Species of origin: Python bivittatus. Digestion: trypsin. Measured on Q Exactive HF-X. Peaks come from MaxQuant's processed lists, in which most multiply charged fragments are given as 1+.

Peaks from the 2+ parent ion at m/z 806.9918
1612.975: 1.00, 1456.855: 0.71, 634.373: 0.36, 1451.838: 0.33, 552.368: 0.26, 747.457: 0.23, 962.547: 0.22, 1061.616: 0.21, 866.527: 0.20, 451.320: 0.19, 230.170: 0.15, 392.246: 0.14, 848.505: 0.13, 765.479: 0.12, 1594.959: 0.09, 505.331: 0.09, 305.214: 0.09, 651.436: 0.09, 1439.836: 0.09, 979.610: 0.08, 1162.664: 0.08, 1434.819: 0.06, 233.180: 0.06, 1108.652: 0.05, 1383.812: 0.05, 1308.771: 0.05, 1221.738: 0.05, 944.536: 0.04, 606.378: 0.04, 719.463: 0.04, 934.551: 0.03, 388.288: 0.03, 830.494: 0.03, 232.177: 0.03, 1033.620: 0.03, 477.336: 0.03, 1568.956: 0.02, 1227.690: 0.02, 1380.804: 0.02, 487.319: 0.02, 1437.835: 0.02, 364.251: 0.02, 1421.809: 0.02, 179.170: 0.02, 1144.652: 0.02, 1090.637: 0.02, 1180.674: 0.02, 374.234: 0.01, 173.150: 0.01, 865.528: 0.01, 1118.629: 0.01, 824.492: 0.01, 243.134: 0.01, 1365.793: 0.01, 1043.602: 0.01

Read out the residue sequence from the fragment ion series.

The neutral mass of the precursor (m/z 806.9918, 2+) is 1611.969 Da.

We read the y series from the C-terminus, starting from water plus a proton (19.018):
y1 451.320: +432.302 = K(+304.21)
y2 552.368: +101.048 = T
y3 651.436: +99.068 = V
y4 765.479: +114.043 = N
y5 866.527: +101.048 = T
y6 979.610: +113.083 = L/I
y7 1108.652: +129.042 = E
y8 1221.738: +113.086 = L/I
The gap from the last y ion to the whole peptide (MH+) is 391.24, which corresponds to S with the terminal +304.21

b series (read from the N-terminus; start 1.007, a proton):
b1 392.246: +391.239 = S with the terminal +304.21
b2 505.331: +113.085 = L/I
b3 634.373: +129.042 = E
b4 747.457: +113.084 = L/I
b5 848.505: +101.048 = T
b6 962.547: +114.042 = N
b7 1061.616: +99.069 = V
b8 1162.664: +101.048 = T
Gap from the last b ion to MH+ - H2O: 432.30 = K(+304.21)

Record: peptide (tmtpro)-SLEITNVTK(tmtpro), matched; mass 1611.969 Da, calculated. The masses do not tell L from I, so that choice is not read from the ladders.

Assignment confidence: confident
Ion assignments: int LE (243.13) | intact tag (305.21) | a1 (364.25) | y4-H2O^2 (374.23) | b1 (392.25) | y1 (451.32) | a2 (477.34) | b2-H2O (487.32) | b2 (505.33) | y2 (552.37) | a3 (606.38) | b3 (634.37) | y3 (651.44) | a4 (719.46) | b4 (747.46) | y4 (765.48) | b5-H2O (830.49) | b5 (848.51) | y5 (866.53) | a6 (934.55) | b6-H2O (944.54) | b6 (962.55) | y6 (979.61) | a7 (1033.62) | b7-H2O (1043.60) | b7 (1061.62) | y7-H2O (1090.64) | y7 (1108.65) | b8-H2O (1144.65) | b8 (1162.66) | y8 (1221.74) | prec (1612.98)